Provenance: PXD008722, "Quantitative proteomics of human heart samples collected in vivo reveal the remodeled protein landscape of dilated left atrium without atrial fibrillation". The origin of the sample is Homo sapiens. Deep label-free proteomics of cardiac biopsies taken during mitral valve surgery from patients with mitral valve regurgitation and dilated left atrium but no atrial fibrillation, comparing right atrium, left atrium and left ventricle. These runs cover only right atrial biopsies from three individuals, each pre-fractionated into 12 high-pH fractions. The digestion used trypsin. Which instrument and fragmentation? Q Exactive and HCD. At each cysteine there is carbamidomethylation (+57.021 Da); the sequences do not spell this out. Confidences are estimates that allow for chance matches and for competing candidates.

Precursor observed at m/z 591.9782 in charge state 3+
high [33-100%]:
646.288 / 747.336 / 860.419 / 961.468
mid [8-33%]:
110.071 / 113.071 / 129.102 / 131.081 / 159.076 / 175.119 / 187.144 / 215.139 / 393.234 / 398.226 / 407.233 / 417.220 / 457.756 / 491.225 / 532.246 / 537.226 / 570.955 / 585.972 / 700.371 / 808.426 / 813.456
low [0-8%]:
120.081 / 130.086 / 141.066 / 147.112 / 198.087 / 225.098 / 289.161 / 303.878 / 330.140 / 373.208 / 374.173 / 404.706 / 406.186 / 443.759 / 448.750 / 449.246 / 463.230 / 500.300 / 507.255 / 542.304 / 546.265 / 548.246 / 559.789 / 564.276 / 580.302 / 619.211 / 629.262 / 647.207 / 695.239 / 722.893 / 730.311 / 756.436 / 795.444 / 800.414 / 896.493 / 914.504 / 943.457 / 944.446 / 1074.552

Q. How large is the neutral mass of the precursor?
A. Computed: 1772.913 Da. Method: (m/z − 1.00728) × 3.

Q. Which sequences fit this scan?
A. GTGNKNKITITNDQNR
Est. probability: 99%
Other candidates: none

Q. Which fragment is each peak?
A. 131.08: a2, 141.07: b2-18, 159.08: b2, 175.12: y1, 187.14: int IT-28, 198.09: b3-18, 215.14: int IT, 289.16: y2, 330.14: b4, 374.17: y6^2, 398.23: b8-18^2, 407.23: b8^2, 417.22: y3, 448.75: b9-18^2, 449.25: b9-17^2, 457.76: b9^2, 532.25: y4, 585.97: prec-18^3, 629.26: y5-17, 646.29: y5, 700.37: b7, 722.89: y12^2, 730.31: y6-17, 747.34: y6, 795.44: b8-18, 800.41: b15^2, 808.43: y14^2, 813.46: b8, 860.42: y7, 896.49: b9-18, 914.50: b9, 943.46: y8-18, 944.45: y8-17, 961.47: y8, 1074.55: y9

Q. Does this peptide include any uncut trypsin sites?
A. The sequence shows 2: after K5 and K7.

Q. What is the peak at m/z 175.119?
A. Assignment for m/z 175.119: y1, i.e. the last residue (R), charge 1+.

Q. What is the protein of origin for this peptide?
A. Endoplasmic reticulum chaperone BiP (HSPA5, P11021), residues 517 to 532.